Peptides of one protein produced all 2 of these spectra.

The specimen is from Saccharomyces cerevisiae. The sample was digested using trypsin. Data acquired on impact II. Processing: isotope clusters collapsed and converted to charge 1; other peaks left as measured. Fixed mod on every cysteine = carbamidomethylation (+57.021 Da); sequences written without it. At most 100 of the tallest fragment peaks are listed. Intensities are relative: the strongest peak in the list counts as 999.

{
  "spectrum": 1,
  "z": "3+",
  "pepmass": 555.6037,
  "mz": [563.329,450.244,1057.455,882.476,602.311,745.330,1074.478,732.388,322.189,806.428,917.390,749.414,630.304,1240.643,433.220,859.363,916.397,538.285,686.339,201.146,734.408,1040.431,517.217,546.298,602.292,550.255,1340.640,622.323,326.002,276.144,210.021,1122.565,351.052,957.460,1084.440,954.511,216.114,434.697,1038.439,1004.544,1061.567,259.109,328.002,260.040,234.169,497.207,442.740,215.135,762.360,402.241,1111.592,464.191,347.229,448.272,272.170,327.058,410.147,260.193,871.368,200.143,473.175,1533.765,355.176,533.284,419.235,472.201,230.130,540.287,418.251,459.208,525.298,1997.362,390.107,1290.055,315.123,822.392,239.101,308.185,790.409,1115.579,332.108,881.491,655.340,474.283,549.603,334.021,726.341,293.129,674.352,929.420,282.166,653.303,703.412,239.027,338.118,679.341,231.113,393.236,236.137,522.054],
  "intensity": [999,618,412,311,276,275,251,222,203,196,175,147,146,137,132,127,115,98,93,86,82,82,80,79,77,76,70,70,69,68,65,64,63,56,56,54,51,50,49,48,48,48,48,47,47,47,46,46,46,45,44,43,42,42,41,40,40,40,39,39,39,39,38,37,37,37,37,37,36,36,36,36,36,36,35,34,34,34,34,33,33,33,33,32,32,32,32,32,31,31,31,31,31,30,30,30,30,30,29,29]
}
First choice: MGRDGIDNGWIQFR - 99%
Annotation:
ion	m/z
y2	322.189
y3	450.244
y4	563.329
y4 2+	282.166
y5	749.414
y6	806.428
y13	1533.765
b5	517.217
b5 2+	259.109
b6	630.304
b7	745.330
b8	859.363
b9	916.397
y3-NH3	433.220
y4-NH3	546.298
y5-NH3	732.388
a6	602.311
p-H2O 3+	549.603
DNGW internal	473.175

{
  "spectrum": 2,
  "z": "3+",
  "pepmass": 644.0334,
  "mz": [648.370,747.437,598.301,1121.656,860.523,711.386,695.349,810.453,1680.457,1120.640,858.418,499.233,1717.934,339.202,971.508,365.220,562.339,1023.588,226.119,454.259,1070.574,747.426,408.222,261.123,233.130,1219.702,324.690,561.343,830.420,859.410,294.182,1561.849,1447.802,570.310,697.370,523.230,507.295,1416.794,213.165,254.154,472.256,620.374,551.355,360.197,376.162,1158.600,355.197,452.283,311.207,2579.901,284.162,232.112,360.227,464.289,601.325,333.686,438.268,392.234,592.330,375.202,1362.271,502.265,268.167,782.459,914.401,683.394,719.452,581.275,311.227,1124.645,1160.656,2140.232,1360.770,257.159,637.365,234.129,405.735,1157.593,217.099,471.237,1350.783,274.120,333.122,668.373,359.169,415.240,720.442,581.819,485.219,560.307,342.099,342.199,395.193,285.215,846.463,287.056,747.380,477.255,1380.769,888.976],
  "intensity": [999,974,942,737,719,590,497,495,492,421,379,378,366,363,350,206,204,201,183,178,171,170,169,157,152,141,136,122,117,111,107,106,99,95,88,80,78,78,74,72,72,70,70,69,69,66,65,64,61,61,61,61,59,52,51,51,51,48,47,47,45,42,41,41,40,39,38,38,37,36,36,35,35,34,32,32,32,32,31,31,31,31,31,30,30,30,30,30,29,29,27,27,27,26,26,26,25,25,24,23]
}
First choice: VLPQLCVPYLVSPVAFK - 99%
Annotation:
ion	m/z
y2	294.182
y3	365.220
y4	464.289
y5	561.343
y6	648.370
y6 2+	324.690
y7	747.437
y8	860.523
y9	1023.588
y10	1120.640
y11	1219.702
y15	1717.934
b4	438.268
b5	551.355
b6	711.386
b7	810.453
b9	1070.574
a6	683.394
a7	782.459
PQ internal	226.119
PY-CO internal	233.130
PY internal	261.123
PVA internal	268.167
LC internal	274.120
VSP internal	284.162
LPQ internal	339.202
SPVA internal	355.197
LPQL internal	452.283
PQLC internal	499.233
PYLVS internal	560.307
PQLCV internal	598.301

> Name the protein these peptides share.
Acyl-coenzyme A oxidase (POX1, P13711).

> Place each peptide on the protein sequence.
MGRDGIDNGWIQFR (280-293), VLPQLCVPYLVSPVAFK (387-403).

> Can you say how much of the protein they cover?
Sequence coverage is 4% (31 of 748 residues).